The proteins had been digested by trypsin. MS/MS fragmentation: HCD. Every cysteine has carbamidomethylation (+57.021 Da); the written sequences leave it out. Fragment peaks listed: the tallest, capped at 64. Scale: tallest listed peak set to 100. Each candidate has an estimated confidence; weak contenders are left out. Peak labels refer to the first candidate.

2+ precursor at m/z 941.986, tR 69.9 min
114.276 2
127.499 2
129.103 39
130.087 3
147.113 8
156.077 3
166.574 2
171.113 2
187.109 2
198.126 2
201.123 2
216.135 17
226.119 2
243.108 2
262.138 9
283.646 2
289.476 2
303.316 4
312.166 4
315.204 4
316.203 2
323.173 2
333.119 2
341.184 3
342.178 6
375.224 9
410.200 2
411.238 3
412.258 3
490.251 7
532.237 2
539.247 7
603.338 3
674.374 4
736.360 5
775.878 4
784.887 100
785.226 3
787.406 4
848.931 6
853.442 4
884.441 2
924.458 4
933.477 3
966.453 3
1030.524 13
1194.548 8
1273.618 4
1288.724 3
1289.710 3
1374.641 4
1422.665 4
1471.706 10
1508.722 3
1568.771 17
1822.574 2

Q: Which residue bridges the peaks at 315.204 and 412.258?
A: That is a gap of 97.054, so it matches proline (P) (residue mass 97.053).

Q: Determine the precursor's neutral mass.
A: 1881.957 Da. Working: subtract the proton mass 1.00728 from the m/z, then multiply by 2.

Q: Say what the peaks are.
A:
y1	147.113
y2	262.138
y3	375.224
y4	490.251
y5	603.338
y6	674.374
y8	933.477
y9	1030.524
y11	1273.618
y12	1374.641
y13	1471.706
y13 2+	736.360
y14	1568.771
y14 2+	784.887
y15 2+	848.931
b2	187.109
b3	315.204
b4	412.258
b8	853.442
b14	1508.722
y1-H2O	129.103
y1-NH3	130.087
y7-H2O	787.406
y14-H2O 2+	775.878
internal-PQ-CO	198.126
internal-SK	216.135
internal-PQ	226.119
internal-PPTNE	539.247

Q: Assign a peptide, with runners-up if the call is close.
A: VSKPPTNEPQMALDLDK - 99%

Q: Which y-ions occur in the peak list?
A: y1, y2, y3, y4, y5, y6, y8, y9, y11, y12, y13, y14 and y15.